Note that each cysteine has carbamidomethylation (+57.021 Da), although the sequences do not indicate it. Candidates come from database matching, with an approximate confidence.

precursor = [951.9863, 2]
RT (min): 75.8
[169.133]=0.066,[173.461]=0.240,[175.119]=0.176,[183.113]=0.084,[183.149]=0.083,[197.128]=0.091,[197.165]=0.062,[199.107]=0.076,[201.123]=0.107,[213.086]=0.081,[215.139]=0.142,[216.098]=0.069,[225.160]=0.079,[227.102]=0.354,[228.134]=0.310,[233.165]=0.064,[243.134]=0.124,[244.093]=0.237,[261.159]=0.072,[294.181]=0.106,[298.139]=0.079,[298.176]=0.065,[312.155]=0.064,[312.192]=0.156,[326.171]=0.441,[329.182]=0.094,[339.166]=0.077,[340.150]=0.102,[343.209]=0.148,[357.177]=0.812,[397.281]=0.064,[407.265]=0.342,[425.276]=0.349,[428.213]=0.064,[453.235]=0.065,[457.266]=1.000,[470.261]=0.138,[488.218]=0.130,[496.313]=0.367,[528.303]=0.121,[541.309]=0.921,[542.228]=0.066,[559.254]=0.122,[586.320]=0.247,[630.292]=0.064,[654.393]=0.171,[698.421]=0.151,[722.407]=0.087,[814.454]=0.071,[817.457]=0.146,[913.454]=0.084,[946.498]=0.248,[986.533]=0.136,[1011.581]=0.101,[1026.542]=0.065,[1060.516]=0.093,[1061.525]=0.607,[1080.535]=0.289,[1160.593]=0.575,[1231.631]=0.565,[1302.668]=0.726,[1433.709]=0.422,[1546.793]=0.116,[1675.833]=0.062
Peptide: INELMAAVDEYIPTPAR
Confidence: 0.99
Could also be: nothing close
Mods: none | Molecular formula: C84H135N21O27S | Mass error: +1.2 ppm | Matched intensity: 56%
Ion assignments:
[169.133]=0.066 ?,[173.461]=0.240 ?,[175.119]=0.176 y1,[183.113]=0.084 ?,[183.149]=0.083 ?,[197.128]=0.091 ?,[197.165]=0.062 ?,[199.107]=0.076 int PT,[201.123]=0.107 ?,[213.086]=0.081 ?,[215.139]=0.142 int EL-CO,[216.098]=0.069 int NE-CO,[225.160]=0.079 ?,[227.102]=0.354 ?,[228.134]=0.310 b2,[233.165]=0.064 ?,[243.134]=0.124 int EL,[244.093]=0.237 int NE,[261.159]=0.072 ?,[294.181]=0.106 int IPT-H2O,[298.139]=0.079 ?,[298.176]=0.065 ?,[312.155]=0.064 ?,[312.192]=0.156 int IPT,[326.171]=0.441 ?,[329.182]=0.094 a3,[339.166]=0.077 b3-H2O,[340.150]=0.102 b3-NH3,[343.209]=0.148 y3,[357.177]=0.812 b3,[397.281]=0.064 ?,[407.265]=0.342 ?,[425.276]=0.349 ?,[428.213]=0.064 ?,[453.235]=0.065 b4-NH3,[457.266]=1.000 ?,[470.261]=0.138 b4,[488.218]=0.130 int NELM,[496.313]=0.367 ?,[528.303]=0.121 ?,[541.309]=0.921 y5,[542.228]=0.066 ?,[559.254]=0.122 ?,[586.320]=0.247 ?,[630.292]=0.064 ?,[654.393]=0.171 y6,[698.421]=0.151 ?,[722.407]=0.087 ?,[814.454]=0.071 ?,[817.457]=0.146 y7,[913.454]=0.084 ?,[946.498]=0.248 y8,[986.533]=0.136 ?,[1011.581]=0.101 ?,[1026.542]=0.065 ?,[1060.516]=0.093 ?,[1061.525]=0.607 y9,[1080.535]=0.289 ?,[1160.593]=0.575 y10,[1231.631]=0.565 y11,[1302.668]=0.726 y12,[1433.709]=0.422 y13,[1546.793]=0.116 y14,[1675.833]=0.062 y15

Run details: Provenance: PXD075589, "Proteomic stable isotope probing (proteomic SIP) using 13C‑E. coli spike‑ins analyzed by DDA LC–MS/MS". Sample details: organism: mouse gut microbiome with Escherichia coli spike-in; material: feces peptides spiked with E. coli peptides; treatment: 13C-labeled E. coli peptide spike-in; dose: 2 atom% 13C. The protein sample was treated with trypsin for digestion. How were the spectra acquired? On Orbitrap Fusion, using HCD.